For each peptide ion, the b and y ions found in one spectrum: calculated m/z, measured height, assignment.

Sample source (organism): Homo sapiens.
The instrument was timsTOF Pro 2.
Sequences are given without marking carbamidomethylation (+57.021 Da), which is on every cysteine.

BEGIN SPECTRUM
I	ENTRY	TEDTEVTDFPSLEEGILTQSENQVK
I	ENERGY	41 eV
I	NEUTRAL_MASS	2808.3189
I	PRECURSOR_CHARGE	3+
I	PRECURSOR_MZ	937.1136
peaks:
246.181(28) = y2
447.172(41) = b4
673.352(93) = y12++
675.283(46) = b6
704.357(40) = y6
933.464(100) = y8
END SPECTRUM

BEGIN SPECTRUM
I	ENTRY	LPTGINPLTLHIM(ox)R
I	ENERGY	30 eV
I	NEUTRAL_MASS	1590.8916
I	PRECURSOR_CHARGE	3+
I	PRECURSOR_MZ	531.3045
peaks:
343.194(79) = y5++
369.213(80) = b4
435.238(89) = y3
450.260(86) = y7++
498.787(37) = y8++
555.808(76) = y9++
572.297(69) = y4
596.340(98) = b6
612.350(5) = y10++
640.861(78) = y11++
685.381(50) = y5
691.385(74) = y12++
739.911(60) = y13++
786.429(100) = y6
907.525(37) = b9
996.566(77) = y8
1020.609(61) = b10
END SPECTRUM

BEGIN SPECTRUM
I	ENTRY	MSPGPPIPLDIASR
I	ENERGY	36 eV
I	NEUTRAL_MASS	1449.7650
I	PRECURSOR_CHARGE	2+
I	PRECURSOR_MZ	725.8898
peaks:
333.188(38) = y3
373.154(43) = b4
561.299(46) = y5
680.344(36) = b7
771.436(100) = y7
884.520(29) = y8
981.573(30) = y9
1078.625(23) = y10
1135.647(60) = y11
1232.700(29) = y12
END SPECTRUM

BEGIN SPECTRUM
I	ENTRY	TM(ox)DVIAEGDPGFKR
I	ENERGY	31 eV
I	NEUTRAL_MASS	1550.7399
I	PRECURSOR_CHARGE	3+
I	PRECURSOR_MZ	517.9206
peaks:
302.682(37) = y5++
364.117(27) = b3
450.282(48) = y3
453.227(34) = y8++
488.746(50) = y9++
507.304(27) = y4
576.270(15) = b5
604.357(100) = y5
776.405(21) = y7
905.448(12) = y8
976.485(16) = y9
1089.569(17) = y10
END SPECTRUM

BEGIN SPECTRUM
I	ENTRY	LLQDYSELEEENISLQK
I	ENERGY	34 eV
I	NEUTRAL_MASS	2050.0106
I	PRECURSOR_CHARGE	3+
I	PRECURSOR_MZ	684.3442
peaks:
355.234(71) = b3
388.255(79) = y3
470.261(70) = b4
475.287(29) = y4
588.372(100) = y5
601.817(63) = y10++
633.324(44) = b5
702.414(46) = y6
720.356(58) = b6
831.457(42) = y7
849.399(47) = b7
912.929(48) = y15++
960.500(65) = y8
962.483(39) = b8
1089.542(65) = y9
1091.526(26) = b9
1202.626(31) = y10
1220.568(32) = b10
END SPECTRUM

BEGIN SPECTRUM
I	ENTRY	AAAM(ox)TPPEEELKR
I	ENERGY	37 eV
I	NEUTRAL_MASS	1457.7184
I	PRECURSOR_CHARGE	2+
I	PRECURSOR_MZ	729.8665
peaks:
361.154(72) = b4
416.298(16) = y3
462.202(40) = b5
900.479(60) = y7
997.531(61) = y8
1098.579(100) = y9
1245.614(34) = y10
END SPECTRUM

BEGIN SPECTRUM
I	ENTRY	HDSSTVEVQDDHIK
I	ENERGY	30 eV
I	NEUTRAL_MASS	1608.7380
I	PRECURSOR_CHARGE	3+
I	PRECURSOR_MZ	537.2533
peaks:
428.196(96) = b8++
512.283(96) = y4
528.205(99) = b5
627.273(49) = b6
679.333(82) = y12++
755.368(36) = y6
756.316(71) = b7
854.437(100) = y7
983.479(26) = y8
END SPECTRUM